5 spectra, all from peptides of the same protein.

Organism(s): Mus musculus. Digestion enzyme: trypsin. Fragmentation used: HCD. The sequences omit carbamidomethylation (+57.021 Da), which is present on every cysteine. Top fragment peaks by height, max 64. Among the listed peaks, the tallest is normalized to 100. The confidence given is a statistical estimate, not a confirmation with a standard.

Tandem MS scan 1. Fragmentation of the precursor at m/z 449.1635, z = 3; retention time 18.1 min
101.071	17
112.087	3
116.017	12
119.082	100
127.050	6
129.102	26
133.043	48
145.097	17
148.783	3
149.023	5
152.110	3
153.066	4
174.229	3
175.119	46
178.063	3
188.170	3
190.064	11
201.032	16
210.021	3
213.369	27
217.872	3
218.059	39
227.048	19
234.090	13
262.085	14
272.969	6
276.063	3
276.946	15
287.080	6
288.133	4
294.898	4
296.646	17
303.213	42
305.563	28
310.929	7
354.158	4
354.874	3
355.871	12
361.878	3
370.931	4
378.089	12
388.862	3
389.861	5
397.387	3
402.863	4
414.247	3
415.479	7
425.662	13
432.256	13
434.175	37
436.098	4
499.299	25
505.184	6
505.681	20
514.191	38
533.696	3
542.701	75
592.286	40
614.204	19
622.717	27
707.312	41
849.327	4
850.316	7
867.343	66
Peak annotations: 112.09 (Imm-R-NH3), 133.04 (Imm-C(cam)), 152.11 (y2++), 175.12 (y1), 190.06 (internal CG-CO), 218.06 (internal CG), 234.09 (a2), 262.09 (b2), 276.06 (internal CD), 288.13 (y4-NH3++), 296.65 (y4++), 303.21 (y2), 354.16 (y5++), 378.09 (internal CGC), 414.25 (y3-H2O), 415.48 (y9+++), 425.66 (y6-NH3++), 432.26 (y3), 434.18 (y6++), 436.10 (internal CCD), 505.18 (y7-H2O++), 505.68 (y7-NH3++), 514.19 (y7++), 533.70 (y8-H2O++), 542.70 (y8++), 592.29 (y4), 614.20 (y9-NH3++), 622.72 (y9++), 707.31 (y5), 849.33 (y6-H2O), 850.32 (y6-NH3), 867.34 (y6)
Proposed peptide: TCGCCDCEKR [99%]

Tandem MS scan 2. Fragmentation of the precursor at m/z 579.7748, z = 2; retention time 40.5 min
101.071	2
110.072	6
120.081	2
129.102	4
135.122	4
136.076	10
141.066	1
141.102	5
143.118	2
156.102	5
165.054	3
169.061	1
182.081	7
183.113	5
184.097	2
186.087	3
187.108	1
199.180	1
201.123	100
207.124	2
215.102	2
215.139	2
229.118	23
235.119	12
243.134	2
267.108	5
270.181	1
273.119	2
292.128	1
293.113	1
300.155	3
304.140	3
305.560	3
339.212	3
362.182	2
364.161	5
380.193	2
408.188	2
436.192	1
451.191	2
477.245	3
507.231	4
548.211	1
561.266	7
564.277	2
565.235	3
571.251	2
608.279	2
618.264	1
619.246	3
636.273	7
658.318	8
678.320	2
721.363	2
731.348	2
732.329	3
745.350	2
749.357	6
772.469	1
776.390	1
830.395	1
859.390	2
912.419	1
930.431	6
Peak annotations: 110.07 (Imm-H), 136.08 (Imm-Y), 182.08 (y1), 186.09 (internal AN), 201.12 (a2), 207.12 (internal PH-CO), 215.14 (internal EL-CO), 229.12 (b2), 235.12 (internal PH), 243.13 (internal EL), 267.11 (internal HE), 273.12 (internal ANS), 300.16 (b3), 362.18 (internal HEL-H2O), 364.16 (internal PHE), 380.19 (internal HEL), 436.19 (internal NSPH), 451.19 (internal SPHE), 477.25 (internal PHEL), 561.27 (y4), 658.32 (y5), 745.35 (y6), 859.39 (y7), 912.42 (y8-H2O), 930.43 (y8)
Proposed peptide: DIANSPHELY [99%]

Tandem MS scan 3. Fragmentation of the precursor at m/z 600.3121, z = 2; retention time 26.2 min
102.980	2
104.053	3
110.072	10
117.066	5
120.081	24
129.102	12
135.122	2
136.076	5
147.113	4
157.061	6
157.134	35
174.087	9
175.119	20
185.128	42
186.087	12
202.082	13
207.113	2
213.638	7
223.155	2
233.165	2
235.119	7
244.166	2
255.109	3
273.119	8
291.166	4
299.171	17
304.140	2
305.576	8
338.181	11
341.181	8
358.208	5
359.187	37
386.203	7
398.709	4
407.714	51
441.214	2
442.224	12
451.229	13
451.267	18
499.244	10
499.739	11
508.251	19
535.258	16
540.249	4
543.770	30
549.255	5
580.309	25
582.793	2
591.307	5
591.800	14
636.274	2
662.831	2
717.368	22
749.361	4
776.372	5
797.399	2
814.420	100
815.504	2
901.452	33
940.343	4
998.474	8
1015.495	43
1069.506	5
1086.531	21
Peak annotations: 110.07 (Imm-H), 136.08 (Imm-Y), 157.13 (a2), 174.09 (internal NS-CO), 175.12 (y1), 185.13 (b2), 186.09 (internal AN), 202.08 (internal NS), 235.12 (internal PH), 255.11 (internal ANS-H2O), 273.12 (internal ANS), 299.17 (b3), 338.18 (y2), 358.21 (a4), 359.19 (y5++), 386.20 (b4), 398.71 (y6-H2O++), 407.71 (y6++), 442.22 (y7-H2O++), 451.23 (y7++), 451.27 (y3), 499.24 (y8-H2O++), 499.74 (y8-NH3++), 508.25 (y8++), 535.26 (y9-NH3++), 543.77 (y9++), 580.31 (y4), 591.31 (parent-H2O++), 591.80 (parent-NH3++), 717.37 (y5), 749.36 (b7), 797.40 (y6-NH3), 814.42 (y6), 901.45 (y7), 998.47 (y8-NH3), 1015.50 (y8), 1069.51 (y9-NH3), 1086.53 (y9)
Proposed peptide: IANSPHELYR [99%]

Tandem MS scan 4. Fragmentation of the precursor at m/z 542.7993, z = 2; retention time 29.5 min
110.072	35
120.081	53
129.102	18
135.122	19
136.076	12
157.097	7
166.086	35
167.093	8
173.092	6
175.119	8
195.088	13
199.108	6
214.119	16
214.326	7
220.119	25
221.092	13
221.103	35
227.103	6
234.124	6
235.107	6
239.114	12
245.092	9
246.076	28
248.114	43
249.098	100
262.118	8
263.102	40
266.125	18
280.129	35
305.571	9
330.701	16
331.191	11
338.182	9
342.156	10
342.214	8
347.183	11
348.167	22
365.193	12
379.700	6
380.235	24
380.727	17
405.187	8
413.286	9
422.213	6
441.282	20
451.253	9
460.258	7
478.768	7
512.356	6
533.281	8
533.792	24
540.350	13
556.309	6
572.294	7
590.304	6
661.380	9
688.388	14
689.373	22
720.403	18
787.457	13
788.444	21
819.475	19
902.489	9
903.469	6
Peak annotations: 110.07 (Imm-H), 120.08 (Imm-F), 129.10 (internal VG-CO), 157.10 (internal VG), 166.09 (y1), 214.12 (internal VN), 248.11 (b2-H2O), 249.10 (b2-NH3), 262.12 (y2-H2O), 263.10 (y2-NH3), 266.13 (b2), 280.13 (y2), 342.21 (internal VGKG), 347.18 (b3-H2O), 348.17 (b3-NH3), 365.19 (b3), 405.19 (b4-NH3), 422.21 (b4), 451.25 (b9-H2O++), 460.26 (b9++), 478.77 (y9++), 533.28 (b5-NH3), 533.79 (parent-H2O++), 590.30 (b6-NH3), 688.39 (b7-H2O), 689.37 (b7-NH3), 720.40 (y7), 787.46 (b8-H2O), 788.44 (b8-NH3), 819.48 (y8), 902.49 (b9-NH3)
Proposed peptide: QHVGKGVVNF [99%]

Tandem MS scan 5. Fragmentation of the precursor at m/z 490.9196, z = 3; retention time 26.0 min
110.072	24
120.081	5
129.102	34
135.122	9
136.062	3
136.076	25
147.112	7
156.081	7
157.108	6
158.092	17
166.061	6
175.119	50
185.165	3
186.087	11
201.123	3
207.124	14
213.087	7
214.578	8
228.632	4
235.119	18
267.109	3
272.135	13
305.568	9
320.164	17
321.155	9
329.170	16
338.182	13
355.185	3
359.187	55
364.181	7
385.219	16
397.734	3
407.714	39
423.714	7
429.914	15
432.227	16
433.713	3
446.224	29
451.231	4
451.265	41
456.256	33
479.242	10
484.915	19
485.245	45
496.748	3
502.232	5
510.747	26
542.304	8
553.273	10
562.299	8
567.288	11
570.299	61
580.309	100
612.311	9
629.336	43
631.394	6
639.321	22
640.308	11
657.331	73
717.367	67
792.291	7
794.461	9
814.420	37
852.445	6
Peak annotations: 110.07 (Imm-H), 136.08 (Imm-Y), 157.11 (y1-H2O), 158.09 (y1-NH3), 175.12 (y1), 186.09 (internal AN), 207.12 (internal PH-CO), 228.63 (b4++), 235.12 (internal PH), 267.11 (internal HE), 272.14 (b2), 320.16 (b6-H2O++), 321.16 (y2-NH3), 329.17 (b6++), 338.18 (y2), 359.19 (y5++), 385.22 (b3), 407.71 (y6++), 446.22 (b8++), 451.23 (y7++), 451.27 (y3), 456.26 (b4), 484.92 (parent-H2O+++), 485.25 (parent-NH3+++), 502.23 (b9-NH3++), 510.75 (b9++), 542.30 (a5), 553.27 (b5-NH3), 562.30 (y4-H2O), 567.29 (b10++), 570.30 (b5), 580.31 (y4), 629.34 (a6), 639.32 (b6-H2O), 640.31 (b6-NH3), 657.33 (b6), 717.37 (y5), 814.42 (y6)
Proposed peptide: RDIANSPHELYR [99%]

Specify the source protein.
Collagen alpha-2(VI) chain (Col6a2, Q02788).

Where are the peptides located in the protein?
QHVGKGVVNF (162-171), RDIANSPHELYR (217-228), DIANSPHELY (218-227), IANSPHELYR (219-228), TCGCCDCEKR (616-625).

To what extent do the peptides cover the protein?
3%, that is 32 of 1034 residues.